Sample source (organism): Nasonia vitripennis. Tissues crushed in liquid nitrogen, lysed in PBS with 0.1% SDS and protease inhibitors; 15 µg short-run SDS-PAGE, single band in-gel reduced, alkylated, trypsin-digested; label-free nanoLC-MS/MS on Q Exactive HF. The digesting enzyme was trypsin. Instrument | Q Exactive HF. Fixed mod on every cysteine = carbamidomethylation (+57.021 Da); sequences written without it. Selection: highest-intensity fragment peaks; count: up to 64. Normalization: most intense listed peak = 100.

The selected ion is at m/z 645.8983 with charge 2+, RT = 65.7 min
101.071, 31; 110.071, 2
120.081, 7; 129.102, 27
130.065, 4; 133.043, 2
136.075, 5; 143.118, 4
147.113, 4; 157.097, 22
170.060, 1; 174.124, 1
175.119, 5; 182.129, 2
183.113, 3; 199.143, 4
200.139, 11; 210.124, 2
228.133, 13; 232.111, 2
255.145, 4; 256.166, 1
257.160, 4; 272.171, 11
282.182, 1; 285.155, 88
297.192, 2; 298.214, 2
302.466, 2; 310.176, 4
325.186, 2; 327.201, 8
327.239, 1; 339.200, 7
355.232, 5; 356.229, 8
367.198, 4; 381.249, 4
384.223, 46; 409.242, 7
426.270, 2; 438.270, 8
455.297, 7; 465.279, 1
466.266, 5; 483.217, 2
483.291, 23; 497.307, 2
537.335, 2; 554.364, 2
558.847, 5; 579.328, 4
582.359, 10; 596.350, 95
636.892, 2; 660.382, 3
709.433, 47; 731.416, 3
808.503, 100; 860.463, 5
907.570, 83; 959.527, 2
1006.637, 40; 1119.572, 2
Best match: GVQVVVIPAGVPR
Estimated confidence: 0.99
Runners-up: nothing close
Molecular formula: C59H103N17O15
Theoretical neutral mass: 1289.7820 Da
Precursor error: +0.1 ppm
Matched intensity: 89%
Bond coverage: 8 of 12
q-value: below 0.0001
Protein: Malate dehydrogenase (A0A7M7Q803)
Order not fixed by the main ion series: G1-V2, P8-V11
Identified fragments: 808.503 [y8] | 596.350 [y6] | 285.155 [b3] | 907.570 [y9] | 709.433 [y7] | 384.223 [b4] | 1006.637 [y10] | 101.071 [imm Q] | 129.102 [a2] | 483.291 [b5] | 157.097 [b2] | 228.133 [internal VQ] | 272.171 [y2] | 200.139 [internal VQ-CO] | 582.359 [b6] | 356.229 [a4] | 327.201 [internal VQV] | 455.297 [a5] | 339.200 [internal IPAG] | 175.119 [y1] | 466.266 [b5-NH3] | 255.145 [y2-NH3] | 367.198 [b4-NH3] | 199.143 [internal VV] | 381.249 [internal VIPA] | 257.160 [a3] | 579.328 [y6-NH3] | 554.364 [a6] | 426.270 [internal VQVV] | 325.186 [internal PAGV] | 298.214 [internal VVV] | 636.892 [precursor-H2O^2] | 282.182 [internal IPA] | 465.279 [b5-H2O]